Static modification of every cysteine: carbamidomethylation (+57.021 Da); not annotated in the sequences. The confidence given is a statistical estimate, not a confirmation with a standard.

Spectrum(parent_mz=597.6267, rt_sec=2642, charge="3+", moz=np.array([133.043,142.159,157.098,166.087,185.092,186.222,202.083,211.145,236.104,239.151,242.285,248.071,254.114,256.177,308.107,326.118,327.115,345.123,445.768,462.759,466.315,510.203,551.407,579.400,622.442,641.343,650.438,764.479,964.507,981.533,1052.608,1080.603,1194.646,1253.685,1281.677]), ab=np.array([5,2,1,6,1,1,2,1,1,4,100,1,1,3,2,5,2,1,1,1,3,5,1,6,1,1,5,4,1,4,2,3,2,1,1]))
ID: VRPLLANCGVNSPSCF, confident, 99%
Modified residues: only the fixed ones
Chemical formula: C76H123N23O23S2
Calculated monoisotopic mass: 1789.8604 Da
Precursor error: -1.2 ppm
Share of listed intensity explained: 38%
Bonds covered: 12 of 15
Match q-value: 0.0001
From protein: Bifunctional inhibitor/lipid-transfer protein/seed storage 2S albumin superfamily protein (ATLTP44, Q9FJ65)
Neutral mass: 1789.858 Da
Peak annotations: immonium C(cam) at 133.043, y1 at 166.087, b2-NH3 at 239.151, b2 at 256.177, y2-H2O at 308.107, y2 at 326.118, int PSC-H2O at 327.115, int PSC at 345.123, b8++ at 462.759, b4 at 466.315, y4 at 510.203, a5 at 551.407, b5 at 579.400, a6 at 622.442, b12++ at 641.343, b6 at 650.438, b7 at 764.479, b9-NH3 at 964.507, b9 at 981.533, a10 at 1052.608, b10 at 1080.603, b11 at 1194.646, a12 at 1253.685, b12 at 1281.677

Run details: Digestion protease: trypsin. Fragmentation by HCD; spectra measured on Q Exactive.